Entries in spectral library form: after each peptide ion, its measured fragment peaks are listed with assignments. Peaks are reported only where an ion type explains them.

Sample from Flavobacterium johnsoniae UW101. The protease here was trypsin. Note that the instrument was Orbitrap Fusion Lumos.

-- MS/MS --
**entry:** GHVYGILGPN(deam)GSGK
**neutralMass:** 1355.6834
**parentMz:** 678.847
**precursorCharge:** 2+
# Product m/z  Abund  Ion
129.102  10  y1-H2O
136.075  4  Imm-Y
147.112  9  y1
167.092  13  a2
195.087  100  b2
276.144  7  b3-H2O
291.167  4  y3
294.155  45  b3
348.187  20  y4
463.212  11  y5
514.240  9  b5
542.256  6  y6-H2O
560.266  27  y6
599.277  7  y7-H2O
599.329  6  a6
617.288  28  y7
627.323  9  b6
730.371  21  y8
740.407  5  b7
900.473  15  y10
1045.523  6  y11-H2O
1063.537  30  y11
1162.605  12  y12
Assignment confidence: 0.99